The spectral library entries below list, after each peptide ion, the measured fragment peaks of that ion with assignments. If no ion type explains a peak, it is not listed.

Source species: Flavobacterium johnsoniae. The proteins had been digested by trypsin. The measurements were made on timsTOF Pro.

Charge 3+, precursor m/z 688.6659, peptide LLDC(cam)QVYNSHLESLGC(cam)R
<pre>
342.201 = 0.07 "b3+"
388.165 = 0.03 "int C(cam)QV"
404.124 = 0.06 "int DC(cam)Q"
505.257 = 0.04 "y4+"
575.266 = 0.08 "y5-NH3+"
586.782 = 0.06 "y10++"
630.300 = 0.02 "b5+"
721.319 = 0.07 "y6+"
834.410 = 0.07 "y7+"
861.897 = 0.06 "y14++"
910.389 = 0.05 "y15-H2O++"
971.476 = 0.03 "y8+"
975.942 = 0.09 "y16++"
1335.602 = 0.33 "y11+"
1434.672 = 0.21 "y12+"
1545.704 = 0.04 "y13-NH3+"
1562.719 = 0.06 "y13+"
1820.773 = 0.08 "y15-NH3+"
1837.797 = 1.00 "y15+"
</pre>
Certainty: 0.99

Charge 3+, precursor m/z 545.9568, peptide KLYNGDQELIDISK
<pre>
347.232 = 0.05 "y3+"
377.257 = 0.05 "a3+"
405.253 = 0.19 "b3+"
462.257 = 0.55 "y4+"
471.245 = 0.08 "int ELID"
502.272 = 0.15 "b4-NH3+"
575.341 = 1.00 "y5+"
673.331 = 0.13 "b6-H2O+"
688.425 = 0.49 "y6+"
691.334 = 0.71 "b6+"
799.458 = 0.06 "y7-H2O+"
802.365 = 0.14 "b7-NH3+"
817.466 = 0.23 "y7+"
819.399 = 0.25 "b7+"
928.508 = 0.10 "y8-NH3+"
931.417 = 0.19 "b8-NH3+"
948.441 = 0.33 "b8+"
1061.526 = 0.11 "b9+"
</pre>
Certainty: 0.99